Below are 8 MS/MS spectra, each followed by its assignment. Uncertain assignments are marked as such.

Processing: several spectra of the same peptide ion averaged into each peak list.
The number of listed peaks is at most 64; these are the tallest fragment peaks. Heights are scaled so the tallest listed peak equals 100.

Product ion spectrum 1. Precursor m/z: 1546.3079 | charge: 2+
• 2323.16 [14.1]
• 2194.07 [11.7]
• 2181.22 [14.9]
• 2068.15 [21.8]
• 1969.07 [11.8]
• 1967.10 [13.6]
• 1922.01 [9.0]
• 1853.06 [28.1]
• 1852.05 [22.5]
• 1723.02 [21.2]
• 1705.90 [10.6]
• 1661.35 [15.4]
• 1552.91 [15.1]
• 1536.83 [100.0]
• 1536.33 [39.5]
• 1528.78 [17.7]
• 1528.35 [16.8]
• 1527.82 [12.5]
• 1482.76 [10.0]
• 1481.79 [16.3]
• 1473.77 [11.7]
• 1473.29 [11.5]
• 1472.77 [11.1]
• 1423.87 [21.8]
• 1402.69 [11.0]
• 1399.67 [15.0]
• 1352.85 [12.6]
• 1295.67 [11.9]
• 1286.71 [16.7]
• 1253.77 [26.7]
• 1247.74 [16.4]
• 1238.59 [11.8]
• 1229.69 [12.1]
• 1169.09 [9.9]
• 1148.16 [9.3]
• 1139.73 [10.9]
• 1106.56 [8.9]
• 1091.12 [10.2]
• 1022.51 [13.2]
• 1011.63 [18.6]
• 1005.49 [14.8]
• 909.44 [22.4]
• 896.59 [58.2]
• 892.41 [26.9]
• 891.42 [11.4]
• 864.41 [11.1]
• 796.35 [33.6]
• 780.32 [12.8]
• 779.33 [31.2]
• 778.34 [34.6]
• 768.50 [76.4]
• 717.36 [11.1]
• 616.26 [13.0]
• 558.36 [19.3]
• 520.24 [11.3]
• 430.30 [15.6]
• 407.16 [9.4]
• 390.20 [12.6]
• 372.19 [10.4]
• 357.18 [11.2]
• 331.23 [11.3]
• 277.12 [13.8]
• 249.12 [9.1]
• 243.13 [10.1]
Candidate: EFLEN[Deamidated]YLLTDEGLEAVN[Deamidated]KDKPLGAVALK
How sure: very high, 99%
Chemical formula: C140H223N31O47; Organism: Escherichia coli; Order taken from the database: E4-N5, L7-D10, E11-N17, P21-L22, G23-A24, A26-L27
What each peak is:
• 2323.16 [14.1] ?
• 2194.07 [11.7] ?
• 2181.22 [14.9] ?
• 2068.15 [21.8] ?
• 1969.07 [11.8] ?
• 1967.10 [13.6] ?
• 1922.01 [9.0] ?
• 1853.06 [28.1] y18
• 1852.05 [22.5] ?
• 1723.02 [21.2] ?
• 1705.90 [10.6] ?
• 1661.35 [15.4] ?
• 1552.91 [15.1] ?
• 1536.83 [100.0] y15-NH3
• 1536.33 [39.5] ?
• 1528.78 [17.7] ?
• 1528.35 [16.8] ?
• 1527.82 [12.5] ?
• 1482.76 [10.0] ?
• 1481.79 [16.3] y27 2+
• 1473.77 [11.7] b27 2+ iso1
• 1473.29 [11.5] b27 2+
• 1472.77 [11.1] y27-H2O 2+
• 1423.87 [21.8] ?
• 1402.69 [11.0] ?
• 1399.67 [15.0] ?
• 1352.85 [12.6] ?
• 1295.67 [11.9] ?
• 1286.71 [16.7] ?
• 1253.77 [26.7] ?
• 1247.74 [16.4] ?
• 1238.59 [11.8] ?
• 1229.69 [12.1] y23 2+
• 1169.09 [9.9] ?
• 1148.16 [9.3] y22 2+
• 1139.73 [10.9] y11
• 1106.56 [8.9] b9-H2O
• 1091.12 [10.2] ?
• 1022.51 [13.2] ?
• 1011.63 [18.6] y10
• 1005.49 [14.8] b8-H2O
• 909.44 [22.4] ?
• 896.59 [58.2] y9
• 892.41 [26.9] b7-H2O
• 891.42 [11.4] ?
• 864.41 [11.1] ?
• 796.35 [33.6] ?
• 780.32 [12.8] b6-NH3
• 779.33 [31.2] b6-H2O
• 778.34 [34.6] ?
• 768.50 [76.4] y8
• 717.36 [11.1] ?
• 616.26 [13.0] b5-H2O
• 558.36 [19.3] y6
• 520.24 [11.3] ?
• 430.30 [15.6] y4
• 407.16 [9.4] ?
• 390.20 [12.6] b3
• 372.19 [10.4] b3-H2O
• 357.18 [11.2] ?
• 331.23 [11.3] y3
• 277.12 [13.8] b2
• 249.12 [9.1] a2
• 243.13 [10.1] int. LE

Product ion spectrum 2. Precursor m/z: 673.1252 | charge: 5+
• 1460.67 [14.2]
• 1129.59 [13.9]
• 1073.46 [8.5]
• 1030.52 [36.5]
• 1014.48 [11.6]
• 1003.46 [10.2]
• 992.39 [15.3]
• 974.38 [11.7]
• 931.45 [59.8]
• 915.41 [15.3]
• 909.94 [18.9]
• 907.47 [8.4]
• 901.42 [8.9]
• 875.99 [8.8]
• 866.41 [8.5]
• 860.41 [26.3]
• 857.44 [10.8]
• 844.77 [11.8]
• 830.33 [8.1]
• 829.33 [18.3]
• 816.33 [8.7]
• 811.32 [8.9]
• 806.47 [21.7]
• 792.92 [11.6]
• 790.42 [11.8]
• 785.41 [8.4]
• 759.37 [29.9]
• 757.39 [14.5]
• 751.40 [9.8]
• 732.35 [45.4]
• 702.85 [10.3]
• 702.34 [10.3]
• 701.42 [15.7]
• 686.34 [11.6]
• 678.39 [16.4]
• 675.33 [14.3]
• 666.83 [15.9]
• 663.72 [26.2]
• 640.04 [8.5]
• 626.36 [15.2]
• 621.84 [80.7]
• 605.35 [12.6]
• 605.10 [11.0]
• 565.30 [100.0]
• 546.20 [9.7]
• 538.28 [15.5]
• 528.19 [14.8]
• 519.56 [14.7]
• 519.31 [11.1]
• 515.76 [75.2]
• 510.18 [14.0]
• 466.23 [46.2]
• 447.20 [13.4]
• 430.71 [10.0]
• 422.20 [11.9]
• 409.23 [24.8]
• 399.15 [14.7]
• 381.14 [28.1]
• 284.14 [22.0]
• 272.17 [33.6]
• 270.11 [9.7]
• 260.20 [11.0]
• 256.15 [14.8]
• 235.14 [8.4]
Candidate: EGTEEPWYVVDKDVEN[Deamidated]N[Deamidated]ILVVAQGHEHPR
How sure: very high, 99%
Chemical formula: C148H221N39O51; Organism: Escherichia coli; Order taken from the database: E1-E5, P6-W7, V9-D13, V14-N17, P28-R29
What each peak is:
• 1460.67 [14.2] ?
• 1129.59 [13.9] y10
• 1073.46 [8.5] b9-H2O
• 1030.52 [36.5] y9
• 1014.48 [11.6] ?
• 1003.46 [10.2] ?
• 992.39 [15.3] b8
• 974.38 [11.7] b8-H2O
• 931.45 [59.8] y8
• 915.41 [15.3] ?
• 909.94 [18.9] ?
• 907.47 [8.4] y16 2+
• 901.42 [8.9] ?
• 875.99 [8.8] ?
• 866.41 [8.5] ?
• 860.41 [26.3] y7
• 857.44 [10.8] ?
• 844.77 [11.8] ?
• 830.33 [8.1] b7 iso1
• 829.33 [18.3] b7
• 816.33 [8.7] ?
• 811.32 [8.9] b7-H2O
• 806.47 [21.7] ?
• 792.92 [11.6] ?
• 790.42 [11.8] ?
• 785.41 [8.4] ?
• 759.37 [29.9] ?
• 757.39 [14.5] ?
• 751.40 [9.8] ?
• 732.35 [45.4] y6
• 702.85 [10.3] ?
• 702.34 [10.3] ?
• 701.42 [15.7] ?
• 686.34 [11.6] ?
• 678.39 [16.4] y12 2+
• 675.33 [14.3] y5
• 666.83 [15.9] ?
• 663.72 [26.2] ?
• 640.04 [8.5] ?
• 626.36 [15.2] ?
• 621.84 [80.7] y11 2+
• 605.35 [12.6] ?
• 605.10 [11.0] ?
• 565.30 [100.0] y10 2+
• 546.20 [9.7] b5
• 538.28 [15.5] y4
• 528.19 [14.8] b5-H2O
• 519.56 [14.7] ?
• 519.31 [11.1] ?
• 515.76 [75.2] y9 2+
• 510.18 [14.0] ?
• 466.23 [46.2] y8 2+
• 447.20 [13.4] int. PWY
• 430.71 [10.0] y7 2+
• 422.20 [11.9] y7-NH3 2+
• 409.23 [24.8] y3
• 399.15 [14.7] b4-H2O
• 381.14 [28.1] ?
• 284.14 [22.0] int. PW
• 272.17 [33.6] y2
• 270.11 [9.7] b3-H2O
• 260.20 [11.0] ?
• 256.15 [14.8] int. PW-CO
• 235.14 [8.4] ?

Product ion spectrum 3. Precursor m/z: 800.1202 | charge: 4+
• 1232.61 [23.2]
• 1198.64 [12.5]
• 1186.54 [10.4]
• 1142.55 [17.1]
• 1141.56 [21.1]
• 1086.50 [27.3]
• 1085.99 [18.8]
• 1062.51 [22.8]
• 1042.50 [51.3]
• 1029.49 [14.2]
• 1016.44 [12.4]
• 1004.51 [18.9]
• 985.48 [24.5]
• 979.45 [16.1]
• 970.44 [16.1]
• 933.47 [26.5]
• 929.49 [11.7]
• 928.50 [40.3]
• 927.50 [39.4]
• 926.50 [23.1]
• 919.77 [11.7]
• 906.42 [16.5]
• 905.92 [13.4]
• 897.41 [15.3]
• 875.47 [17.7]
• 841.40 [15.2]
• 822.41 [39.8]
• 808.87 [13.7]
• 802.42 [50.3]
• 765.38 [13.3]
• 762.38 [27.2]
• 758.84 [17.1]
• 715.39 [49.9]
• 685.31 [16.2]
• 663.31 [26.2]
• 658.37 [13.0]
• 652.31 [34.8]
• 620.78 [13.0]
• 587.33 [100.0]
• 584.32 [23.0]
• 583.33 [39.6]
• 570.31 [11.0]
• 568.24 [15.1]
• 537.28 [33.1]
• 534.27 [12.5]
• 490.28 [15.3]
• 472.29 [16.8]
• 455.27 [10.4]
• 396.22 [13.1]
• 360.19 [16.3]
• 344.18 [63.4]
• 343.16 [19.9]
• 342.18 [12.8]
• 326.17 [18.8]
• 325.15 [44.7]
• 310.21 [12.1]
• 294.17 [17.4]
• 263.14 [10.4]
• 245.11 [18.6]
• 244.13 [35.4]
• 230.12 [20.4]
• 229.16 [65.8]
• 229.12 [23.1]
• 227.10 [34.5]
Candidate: ENLNDVMAELGMTEGFDVGLEMSGAPPAFR
How sure: high, 90%
Chemical formula: C137H213N35O47S3; Organism: Escherichia coli; Order taken from the database: E1-V6, M7-E9, L10-G11, M12-V18, G19-L20, P27-R30
What each peak is:
• 1232.61 [23.2] y12
• 1198.64 [12.5] ?
• 1186.54 [10.4] b11
• 1142.55 [17.1] ?
• 1141.56 [21.1] ?
• 1086.50 [27.3] ?
• 1085.99 [18.8] ?
• 1062.51 [22.8] y10
• 1042.50 [51.3] ?
• 1029.49 [14.2] ?
• 1016.44 [12.4] b9
• 1004.51 [18.9] ?
• 985.48 [24.5] ?
• 979.45 [16.1] ?
• 970.44 [16.1] ?
• 933.47 [26.5] y9
• 929.49 [11.7] ?
• 928.50 [40.3] ?
• 927.50 [39.4] ?
• 926.50 [23.1] ?
• 919.77 [11.7] ?
• 906.42 [16.5] ?
• 905.92 [13.4] ?
• 897.41 [15.3] ?
• 875.47 [17.7] ?
• 841.40 [15.2] ?
• 822.41 [39.8] ?
• 808.87 [13.7] ?
• 802.42 [50.3] y8
• 765.38 [13.3] ?
• 762.38 [27.2] ?
• 758.84 [17.1] ?
• 715.39 [49.9] y7
• 685.31 [16.2] b6
• 663.31 [26.2] ?
• 658.37 [13.0] y6
• 652.31 [34.8] ?
• 620.78 [13.0] ?
• 587.33 [100.0] y5
• 584.32 [23.0] ?
• 583.33 [39.6] ?
• 570.31 [11.0] y5-NH3
• 568.24 [15.1] b5-H2O
• 537.28 [33.1] ?
• 534.27 [12.5] ?
• 490.28 [15.3] y4
• 472.29 [16.8] ?
• 455.27 [10.4] ?
• 396.22 [13.1] ?
• 360.19 [16.3] ?
• 344.18 [63.4] ?
• 343.16 [19.9] int. LND
• 342.18 [12.8] int. NLN
• 326.17 [18.8] ?
• 325.15 [44.7] ?
• 310.21 [12.1] ?
• 294.17 [17.4] y5 2+
• 263.14 [10.4] ?
• 245.11 [18.6] ?
• 244.13 [35.4] ?
• 230.12 [20.4] ?
• 229.16 [65.8] ?
• 229.12 [23.1] ?
• 227.10 [34.5] ?

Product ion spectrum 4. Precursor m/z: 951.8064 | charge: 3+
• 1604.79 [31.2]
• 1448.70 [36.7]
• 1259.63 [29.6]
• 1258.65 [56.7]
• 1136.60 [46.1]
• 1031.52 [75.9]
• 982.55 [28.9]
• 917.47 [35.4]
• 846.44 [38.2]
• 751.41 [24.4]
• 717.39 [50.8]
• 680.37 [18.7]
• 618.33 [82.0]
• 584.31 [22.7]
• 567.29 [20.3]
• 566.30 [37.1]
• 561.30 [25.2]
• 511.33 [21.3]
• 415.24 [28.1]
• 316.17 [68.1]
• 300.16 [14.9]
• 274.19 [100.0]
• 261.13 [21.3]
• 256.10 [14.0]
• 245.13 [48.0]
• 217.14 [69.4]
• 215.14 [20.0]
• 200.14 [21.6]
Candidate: ELGANVIAIGC[Carbamidomethyl]EPN[Deamidated]GVNINAEVGATDVR
How sure: moderate, 80%
Runners-up: ELGANVIAIGC[Carbamidomethyl]EPNGVN[Deamidated]INAEVGATDVR [very low, 5%]
Same sequence; the site is what is uncertain.
Organism: Escherichia coli
What each peak is, taking the likeliest candidate:
• 1604.79 [31.2] ?
• 1448.70 [36.7] ?
• 1259.63 [29.6] ?
• 1258.65 [56.7] y12
• 1136.60 [46.1] ?
• 1031.52 [75.9] y10
• 982.55 [28.9] ?
• 917.47 [35.4] y9
• 846.44 [38.2] y8
• 751.41 [24.4] b8-NH3
• 717.39 [50.8] y7
• 680.37 [18.7] b7-NH3
• 618.33 [82.0] y6
• 584.31 [22.7] b6
• 567.29 [20.3] b6-H2O iso1
• 566.30 [37.1] b6-H2O
• 561.30 [25.2] ?
• 511.33 [21.3] ?
• 415.24 [28.1] ?
• 316.17 [68.1] ?
• 300.16 [14.9] ?
• 274.19 [100.0] y2
• 261.13 [21.3] ?
• 256.10 [14.0] ?
• 245.13 [48.0] ?
• 217.14 [69.4] ?
• 215.14 [20.0] a2
• 200.14 [21.6] ?

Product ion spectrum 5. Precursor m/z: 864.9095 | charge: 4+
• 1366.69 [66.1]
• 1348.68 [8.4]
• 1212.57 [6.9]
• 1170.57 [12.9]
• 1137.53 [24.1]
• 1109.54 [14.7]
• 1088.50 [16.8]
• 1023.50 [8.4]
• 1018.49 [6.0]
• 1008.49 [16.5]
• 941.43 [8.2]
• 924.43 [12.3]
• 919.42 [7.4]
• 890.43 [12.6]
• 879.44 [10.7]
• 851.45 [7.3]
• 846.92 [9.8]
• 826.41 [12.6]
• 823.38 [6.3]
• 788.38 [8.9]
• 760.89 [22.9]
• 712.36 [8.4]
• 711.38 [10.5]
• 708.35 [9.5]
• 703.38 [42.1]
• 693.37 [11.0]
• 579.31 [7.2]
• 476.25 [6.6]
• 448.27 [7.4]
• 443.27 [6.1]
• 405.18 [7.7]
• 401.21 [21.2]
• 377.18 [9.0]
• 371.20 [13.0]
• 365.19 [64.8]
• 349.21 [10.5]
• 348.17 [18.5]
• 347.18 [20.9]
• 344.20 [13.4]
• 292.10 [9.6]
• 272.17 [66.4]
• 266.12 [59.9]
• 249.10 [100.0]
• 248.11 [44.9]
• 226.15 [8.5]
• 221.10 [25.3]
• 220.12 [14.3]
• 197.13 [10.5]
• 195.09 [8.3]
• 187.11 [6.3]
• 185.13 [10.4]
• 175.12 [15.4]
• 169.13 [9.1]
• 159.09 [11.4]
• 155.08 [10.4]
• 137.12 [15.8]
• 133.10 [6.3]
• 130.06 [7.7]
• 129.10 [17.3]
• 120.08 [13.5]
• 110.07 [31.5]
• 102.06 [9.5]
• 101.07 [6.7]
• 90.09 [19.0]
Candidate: DVRPPAGWEEPGASNNSGDN[Deamidated]GSPKAPRPVDEPR
How sure: high, 90%
Chemical formula: C145H222N46O53; Organism: Escherichia coli; Order taken from the database: D1-R3, P4-G7, P11-N16, G18-D19, G21-R27, P28-D30
What each peak is:
• 1366.69 [66.1] ?
• 1348.68 [8.4] ?
• 1212.57 [6.9] ?
• 1170.57 [12.9] ?
• 1137.53 [24.1] b10
• 1109.54 [14.7] a10
• 1088.50 [16.8] ?
• 1023.50 [8.4] ?
• 1018.49 [6.0] ?
• 1008.49 [16.5] b9
• 941.43 [8.2] ?
• 924.43 [12.3] ?
• 919.42 [7.4] ?
• 890.43 [12.6] y17 2+
• 879.44 [10.7] b8
• 851.45 [7.3] a8
• 846.92 [9.8] y16 2+
• 826.41 [12.6] ?
• 823.38 [6.3] ?
• 788.38 [8.9] ?
• 760.89 [22.9] y14 2+
• 712.36 [8.4] y6
• 711.38 [10.5] ?
• 708.35 [9.5] ?
• 703.38 [42.1] y13 2+
• 693.37 [11.0] b7
• 579.31 [7.2] ?
• 476.25 [6.6] ?
• 448.27 [7.4] ?
• 443.27 [6.1] ?
• 405.18 [7.7] ?
• 401.21 [21.2] y3
• 377.18 [9.0] ?
• 371.20 [13.0] b3
• 365.19 [64.8] ?
• 349.21 [10.5] ?
• 348.17 [18.5] ?
• 347.18 [20.9] ?
• 344.20 [13.4] ?
• 292.10 [9.6] ?
• 272.17 [66.4] y2
• 266.12 [59.9] ?
• 249.10 [100.0] ?
• 248.11 [44.9] ?
• 226.15 [8.5] ?
• 221.10 [25.3] ?
• 220.12 [14.3] ?
• 197.13 [10.5] ?
• 195.09 [8.3] ?
• 187.11 [6.3] a2
• 185.13 [10.4] ?
• 175.12 [15.4] y1
• 169.13 [9.1] ?
• 159.09 [11.4] Imm-W
• 155.08 [10.4] ?
• 137.12 [15.8] ?
• 133.10 [6.3] ?
• 130.06 [7.7] ?
• 129.10 [17.3] ?
• 120.08 [13.5] ?
• 110.07 [31.5] ?
• 102.06 [9.5] Imm-E
• 101.07 [6.7] ?
• 90.09 [19.0] ?

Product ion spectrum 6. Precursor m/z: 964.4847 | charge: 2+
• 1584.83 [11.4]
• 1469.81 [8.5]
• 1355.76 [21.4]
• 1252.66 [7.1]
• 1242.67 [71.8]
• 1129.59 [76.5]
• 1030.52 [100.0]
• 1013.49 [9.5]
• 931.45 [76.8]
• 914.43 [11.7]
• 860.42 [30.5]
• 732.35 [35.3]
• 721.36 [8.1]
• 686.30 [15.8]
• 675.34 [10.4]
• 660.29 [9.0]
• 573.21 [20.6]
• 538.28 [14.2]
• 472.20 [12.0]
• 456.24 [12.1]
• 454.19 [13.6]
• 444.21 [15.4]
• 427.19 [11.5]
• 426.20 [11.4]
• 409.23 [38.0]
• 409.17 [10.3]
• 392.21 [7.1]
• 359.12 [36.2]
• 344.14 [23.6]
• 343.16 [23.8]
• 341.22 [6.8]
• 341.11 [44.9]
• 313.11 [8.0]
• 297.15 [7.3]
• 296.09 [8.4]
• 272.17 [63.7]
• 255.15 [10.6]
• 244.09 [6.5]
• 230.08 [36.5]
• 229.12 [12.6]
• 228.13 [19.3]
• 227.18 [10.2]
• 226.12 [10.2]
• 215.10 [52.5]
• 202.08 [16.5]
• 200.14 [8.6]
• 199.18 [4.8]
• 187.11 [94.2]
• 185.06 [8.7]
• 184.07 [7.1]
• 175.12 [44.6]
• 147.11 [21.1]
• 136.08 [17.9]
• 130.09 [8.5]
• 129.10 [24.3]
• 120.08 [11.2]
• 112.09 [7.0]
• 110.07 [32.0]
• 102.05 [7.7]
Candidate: DVEN[Deamidated]NILVVAQGHEHPR
How sure: moderate, 70%
Runners-up: DVENN[Deamidated]ILVVAQGHEHPR [very low, 30%]
Same sequence; the site is what is uncertain.
Organism: Escherichia coli
What each peak is, taking the likeliest candidate:
• 1584.83 [11.4] y14
• 1469.81 [8.5] y13
• 1355.76 [21.4] y12
• 1252.66 [7.1] ?
• 1242.67 [71.8] y11
• 1129.59 [76.5] y10
• 1030.52 [100.0] y9
• 1013.49 [9.5] y9-NH3
• 931.45 [76.8] y8
• 914.43 [11.7] y8-NH3
• 860.42 [30.5] y7
• 732.35 [35.3] y6
• 721.36 [8.1] ?
• 686.30 [15.8] b6
• 675.34 [10.4] y5
• 660.29 [9.0] ?
• 573.21 [20.6] b5
• 538.28 [14.2] y4
• 472.20 [12.0] int. EN[Deamidated]NI
• 456.24 [12.1] int. N[Deamidated]NIL
• 454.19 [13.6] ?
• 444.21 [15.4] ?
• 427.19 [11.5] ?
• 426.20 [11.4] ?
• 409.23 [38.0] y3
• 409.17 [10.3] ?
• 392.21 [7.1] y3-NH3
• 359.12 [36.2] int. EN[Deamidated]N
• 344.14 [23.6] b3
• 343.16 [23.8] int. N[Deamidated]NI
• 341.22 [6.8] int. NIL
• 341.11 [44.9] int. EN[Deamidated]N-H2O
• 313.11 [8.0] ?
• 297.15 [7.3] ?
• 296.09 [8.4] ?
• 272.17 [63.7] y2
• 255.15 [10.6] y2-NH3
• 244.09 [6.5] ?
• 230.08 [36.5] int. N[Deamidated]N
• 229.12 [12.6] int. VE
• 228.13 [19.3] int. NI
• 227.18 [10.2] int. IL
• 226.12 [10.2] ?
• 215.10 [52.5] b2
• 202.08 [16.5] int. N[Deamidated]N-CO
• 200.14 [8.6] int. NI-CO
• 199.18 [4.8] int. IL-CO
• 187.11 [94.2] a2
• 185.06 [8.7] ?
• 184.07 [7.1] ?
• 175.12 [44.6] y1
• 147.11 [21.1] ?
• 136.08 [17.9] ?
• 130.09 [8.5] ?
• 129.10 [24.3] ?
• 120.08 [11.2] ?
• 112.09 [7.0] Imm-R-NH3
• 110.07 [32.0] Imm-H
• 102.05 [7.7] Imm-E

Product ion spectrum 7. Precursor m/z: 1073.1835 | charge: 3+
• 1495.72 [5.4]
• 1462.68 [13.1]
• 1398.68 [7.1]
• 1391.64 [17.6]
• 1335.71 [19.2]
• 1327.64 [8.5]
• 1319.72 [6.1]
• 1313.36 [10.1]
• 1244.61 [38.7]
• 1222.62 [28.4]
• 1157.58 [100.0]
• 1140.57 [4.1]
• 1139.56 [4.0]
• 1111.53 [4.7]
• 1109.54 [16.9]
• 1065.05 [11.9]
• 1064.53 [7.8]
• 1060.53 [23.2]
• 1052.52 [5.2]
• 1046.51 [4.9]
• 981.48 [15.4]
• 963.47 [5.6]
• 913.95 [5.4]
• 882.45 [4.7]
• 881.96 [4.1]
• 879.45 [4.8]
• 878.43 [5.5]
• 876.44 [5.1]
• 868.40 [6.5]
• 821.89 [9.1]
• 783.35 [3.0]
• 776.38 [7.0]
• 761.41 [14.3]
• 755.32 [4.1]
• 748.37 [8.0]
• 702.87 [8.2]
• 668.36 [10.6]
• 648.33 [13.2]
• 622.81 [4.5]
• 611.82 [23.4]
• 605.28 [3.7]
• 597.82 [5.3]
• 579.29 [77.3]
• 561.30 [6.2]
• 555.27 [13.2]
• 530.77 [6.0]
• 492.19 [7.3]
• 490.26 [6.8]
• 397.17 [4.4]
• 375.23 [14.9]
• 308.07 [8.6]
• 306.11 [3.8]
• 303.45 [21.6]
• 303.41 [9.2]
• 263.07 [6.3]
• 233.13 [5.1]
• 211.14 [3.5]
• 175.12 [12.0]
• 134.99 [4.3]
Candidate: DM[Oxidation]IQNHLLQILC[Carbamidomethyl]M[Oxidation]IAM[Oxidation]SPPSDLSADSIR
How sure: very high, 99%
Chemical formula: C134H225N37O46S4; Organism: Escherichia coli; Order taken from the database: D1-M2, I3-L7, S26-I27
What each peak is:
• 1495.72 [5.4] ?
• 1462.68 [13.1] y14
• 1398.68 [7.1] y14-CH4SO
• 1391.64 [17.6] y13
• 1335.71 [19.2] b11
• 1327.64 [8.5] y13-CH4SO
• 1319.72 [6.1] ?
• 1313.36 [10.1] ?
• 1244.61 [38.7] y12
• 1222.62 [28.4] b10
• 1157.58 [100.0] y11
• 1140.57 [4.1] y11-H2O iso1
• 1139.56 [4.0] y11-H2O
• 1111.53 [4.7] ?
• 1109.54 [16.9] b9
• 1065.05 [11.9] ?
• 1064.53 [7.8] ?
• 1060.53 [23.2] y10
• 1052.52 [5.2] ?
• 1046.51 [4.9] ?
• 981.48 [15.4] b8
• 963.47 [5.6] y9
• 913.95 [5.4] b15 2+
• 882.45 [4.7] ?
• 881.96 [4.1] ?
• 879.45 [4.8] ?
• 878.43 [5.5] b14 2+
• 876.44 [5.1] y8
• 868.40 [6.5] b7
• 821.89 [9.1] b13 2+
• 783.35 [3.0] ?
• 776.38 [7.0] ?
• 761.41 [14.3] y7
• 755.32 [4.1] ?
• 748.37 [8.0] b12 2+
• 702.87 [8.2] ?
• 668.36 [10.6] b11 2+
• 648.33 [13.2] y6
• 622.81 [4.5] y12 2+
• 611.82 [23.4] b10 2+
• 605.28 [3.7] ?
• 597.82 [5.3] ?
• 579.29 [77.3] y11 2+
• 561.30 [6.2] y5
• 555.27 [13.2] b9 2+
• 530.77 [6.0] y10 2+
• 492.19 [7.3] int. C[Carbamidomethyl]M[Oxidation]IA
• 490.26 [6.8] y4
• 397.17 [4.4] int. PPSD
• 375.23 [14.9] y3
• 308.07 [8.6] int. C[Carbamidomethyl]M[Oxidation]
• 306.11 [3.8] int. AM[Oxidation]S
• 303.45 [21.6] ?
• 303.41 [9.2] ?
• 263.07 [6.3] b2
• 233.13 [5.1] ?
• 211.14 [3.5] ?
• 175.12 [12.0] y1
• 134.99 [4.3] ?

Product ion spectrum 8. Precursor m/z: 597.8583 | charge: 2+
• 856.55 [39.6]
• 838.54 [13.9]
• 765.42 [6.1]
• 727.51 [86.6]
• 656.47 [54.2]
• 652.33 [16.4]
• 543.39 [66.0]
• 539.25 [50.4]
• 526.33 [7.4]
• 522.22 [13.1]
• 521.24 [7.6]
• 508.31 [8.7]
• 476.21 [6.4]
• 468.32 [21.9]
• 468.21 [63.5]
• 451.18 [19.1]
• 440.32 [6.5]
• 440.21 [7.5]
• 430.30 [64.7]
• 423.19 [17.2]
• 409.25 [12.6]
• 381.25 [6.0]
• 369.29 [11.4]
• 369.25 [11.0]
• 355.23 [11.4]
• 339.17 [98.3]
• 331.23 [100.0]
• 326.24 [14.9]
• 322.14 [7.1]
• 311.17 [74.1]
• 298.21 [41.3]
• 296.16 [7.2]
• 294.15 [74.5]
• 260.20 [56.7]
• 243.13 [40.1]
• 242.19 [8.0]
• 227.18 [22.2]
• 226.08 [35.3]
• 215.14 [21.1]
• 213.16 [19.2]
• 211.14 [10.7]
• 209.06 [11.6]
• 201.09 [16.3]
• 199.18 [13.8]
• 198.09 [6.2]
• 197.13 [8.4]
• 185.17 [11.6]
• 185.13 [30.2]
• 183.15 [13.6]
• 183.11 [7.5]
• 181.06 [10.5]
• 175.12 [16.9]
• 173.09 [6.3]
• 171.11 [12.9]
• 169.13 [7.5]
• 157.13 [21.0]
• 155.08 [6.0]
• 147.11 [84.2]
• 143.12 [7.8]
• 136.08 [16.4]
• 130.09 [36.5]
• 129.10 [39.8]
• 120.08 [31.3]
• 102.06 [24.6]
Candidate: E[Glu->pyro-Glu]NLEALLVALK
How sure: very high, 99%
Chemical formula: C55H95N13O16; Organism: Escherichia coli; Order taken from the database: E1-N2
What each peak is:
• 856.55 [39.6] y8
• 838.54 [13.9] y8-H2O
• 765.42 [6.1] b7
• 727.51 [86.6] y7
• 656.47 [54.2] y6
• 652.33 [16.4] b6
• 543.39 [66.0] y5
• 539.25 [50.4] b5
• 526.33 [7.4] ?
• 522.22 [13.1] b5-NH3
• 521.24 [7.6] b5-H2O
• 508.31 [8.7] ?
• 476.21 [6.4] ?
• 468.32 [21.9] ?
• 468.21 [63.5] b4
• 451.18 [19.1] b4-NH3
• 440.32 [6.5] ?
• 440.21 [7.5] a4
• 430.30 [64.7] y4
• 423.19 [17.2] ?
• 409.25 [12.6] ?
• 381.25 [6.0] ?
• 369.29 [11.4] ?
• 369.25 [11.0] ?
• 355.23 [11.4] ?
• 339.17 [98.3] b3
• 331.23 [100.0] y3
• 326.24 [14.9] int. LLV
• 322.14 [7.1] b3-NH3
• 311.17 [74.1] a3
• 298.21 [41.3] int. ALL
• 296.16 [7.2] ?
• 294.15 [74.5] ?
• 260.20 [56.7] y2
• 243.13 [40.1] int. LE
• 242.19 [8.0] y2-H2O
• 227.18 [22.2] int. LL
• 226.08 [35.3] b2
• 215.14 [21.1] int. LE-CO
• 213.16 [19.2] int. LV
• 211.14 [10.7] ?
• 209.06 [11.6] b2-NH3
• 201.09 [16.3] int. EA
• 199.18 [13.8] int. LL-CO
• 198.09 [6.2] a2
• 197.13 [8.4] ?
• 185.17 [11.6] int. LV-CO
• 185.13 [30.2] int. AL
• 183.15 [13.6] ?
• 183.11 [7.5] ?
• 181.06 [10.5] ?
• 175.12 [16.9] ?
• 173.09 [6.3] int. EA-CO
• 171.11 [12.9] int. VA
• 169.13 [7.5] ?
• 157.13 [21.0] int. AL-CO
• 155.08 [6.0] ?
• 147.11 [84.2] y1
• 143.12 [7.8] int. VA-CO
• 136.08 [16.4] ?
• 130.09 [36.5] y1-NH3
• 129.10 [39.8] y1-H2O
• 120.08 [31.3] ?
• 102.06 [24.6] Imm-E

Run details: Derived from Escherichia coli. The spectra were recorded with HCD fragmentation.